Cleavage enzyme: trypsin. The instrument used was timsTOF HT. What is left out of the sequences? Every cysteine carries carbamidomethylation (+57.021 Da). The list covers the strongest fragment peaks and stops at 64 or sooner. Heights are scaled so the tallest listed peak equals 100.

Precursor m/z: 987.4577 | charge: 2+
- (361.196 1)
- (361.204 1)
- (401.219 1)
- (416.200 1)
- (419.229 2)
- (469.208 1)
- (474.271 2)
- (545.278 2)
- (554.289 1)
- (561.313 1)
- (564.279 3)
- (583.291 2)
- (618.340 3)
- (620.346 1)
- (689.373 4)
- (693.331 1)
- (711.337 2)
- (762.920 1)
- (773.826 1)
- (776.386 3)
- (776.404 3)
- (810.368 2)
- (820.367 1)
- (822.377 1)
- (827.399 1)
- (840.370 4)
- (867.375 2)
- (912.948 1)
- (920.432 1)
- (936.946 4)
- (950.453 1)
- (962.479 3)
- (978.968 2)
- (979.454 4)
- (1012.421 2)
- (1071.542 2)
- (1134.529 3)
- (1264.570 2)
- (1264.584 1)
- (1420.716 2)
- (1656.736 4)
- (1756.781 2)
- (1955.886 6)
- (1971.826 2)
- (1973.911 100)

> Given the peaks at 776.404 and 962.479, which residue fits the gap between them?
Difference 186.075, in line with tryptophan (W) (residue mass 186.079).

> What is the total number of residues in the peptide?
Number of residues: 17.

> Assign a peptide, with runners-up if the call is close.
FGLTYEEGDWSAGSLWR
Probability correct: 99%

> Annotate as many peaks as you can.
361.20: y2
561.31: y4
618.34: y5
689.37: y6
776.40: y7
962.48: y8
1134.53: y10
1656.74: y14
419.23: b4
711.34: b6
840.37: b7
1012.42: b9
820.37: y14-NH3 2+
401.22: b4-H2O
564.28: b5-H2O
693.33: b6-H2O
822.38: b7-H2O
1973.91: precursor

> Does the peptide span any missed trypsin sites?
There are none.

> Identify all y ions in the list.
y2, y4, y5, y6, y7, y8, y10 and y14.

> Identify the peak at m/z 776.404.
The ion y7 accounts for m/z 776.404: the last 7 residues (SAGSLWR), charge 1+.

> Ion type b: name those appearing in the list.
b4, b6, b7 and b9.